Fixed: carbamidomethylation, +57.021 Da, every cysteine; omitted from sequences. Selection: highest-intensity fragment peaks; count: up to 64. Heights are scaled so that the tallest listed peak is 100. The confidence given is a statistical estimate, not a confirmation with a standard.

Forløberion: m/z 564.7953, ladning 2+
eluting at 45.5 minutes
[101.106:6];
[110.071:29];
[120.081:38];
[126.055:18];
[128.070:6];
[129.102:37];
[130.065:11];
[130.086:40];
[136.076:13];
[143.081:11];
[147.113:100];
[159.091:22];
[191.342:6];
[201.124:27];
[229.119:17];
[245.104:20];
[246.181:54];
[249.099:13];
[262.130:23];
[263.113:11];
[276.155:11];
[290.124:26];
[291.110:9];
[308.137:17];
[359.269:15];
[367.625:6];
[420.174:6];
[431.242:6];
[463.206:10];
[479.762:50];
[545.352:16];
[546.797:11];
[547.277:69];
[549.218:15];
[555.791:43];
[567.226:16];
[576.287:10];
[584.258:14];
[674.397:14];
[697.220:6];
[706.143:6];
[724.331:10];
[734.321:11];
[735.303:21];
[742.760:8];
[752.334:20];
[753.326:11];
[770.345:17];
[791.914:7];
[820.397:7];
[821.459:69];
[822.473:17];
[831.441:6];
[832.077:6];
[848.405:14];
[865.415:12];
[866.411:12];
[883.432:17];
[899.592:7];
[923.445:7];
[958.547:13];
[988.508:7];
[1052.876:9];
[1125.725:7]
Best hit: [Acetyl]-QHFEWLVK - near certain, 99%
Molecular formula: C55H77N13O13 | Calculated monoisotopic mass: 1127.5764 Da | Mass error: -0.3 ppm | Share of listed intensity explained: 54% | Bond coverage: 7 of 7 | From protein: Prolyl endopeptidase (PREP, P48147) | Observed mass: 1127.576 Da | Residues whose order the peaks leave open: none
Marked peaks:
[101.106:6] [unknown];
[110.071:29] [immonium H];
[120.081:38] [immonium F];
[126.055:18] [unknown];
[128.070:6] [unknown];
[129.102:37] [y1-H2O];
[130.065:11] [unknown];
[130.086:40] [y1-NH3];
[136.076:13] [unknown];
[143.081:11] [a1];
[147.113:100] [y1];
[159.091:22] [immonium W];
[191.342:6] [unknown];
[201.124:27] [unknown];
[229.119:17] [unknown];
[245.104:20] [unknown];
[246.181:54] [y2];
[249.099:13] [unknown];
[262.130:23] [unknown];
[263.113:11] [unknown];
[276.155:11] [unknown];
[290.124:26] [b2-H2O];
[291.110:9] [b2-NH3];
[308.137:17] [b2];
[359.269:15] [y3];
[367.625:6] [unknown];
[420.174:6] [unknown];
[431.242:6] [unknown];
[463.206:10] [unknown];
[479.762:50] [y7²⁺];
[545.352:16] [y4];
[546.797:11] [unknown];
[547.277:69] [unknown];
[549.218:15] [unknown];
[555.791:43] [precursor-H2O²⁺];
[567.226:16] [b4-NH3];
[576.287:10] [int FEWL];
[584.258:14] [unknown];
[674.397:14] [y5];
[697.220:6] [unknown];
[706.143:6] [unknown];
[724.331:10] [unknown];
[734.321:11] [unknown];
[735.303:21] [unknown];
[742.760:8] [unknown];
[752.334:20] [unknown];
[753.326:11] [unknown];
[770.345:17] [unknown];
[791.914:7] [unknown];
[820.397:7] [unknown];
[821.459:69] [y6];
[822.473:17] [unknown];
[831.441:6] [unknown];
[832.077:6] [unknown];
[848.405:14] [unknown];
[865.415:12] [b6-H2O];
[866.411:12] [b6-H2O isotope];
[883.432:17] [unknown];
[899.592:7] [unknown];
[923.445:7] [unknown];
[958.547:13] [unknown];
[988.508:7] [unknown];
[1052.876:9] [unknown];
[1125.725:7] [unknown]

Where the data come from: Organism(s): Homo sapiens. Digested with trypsin. Method used for fragmentation: HCD.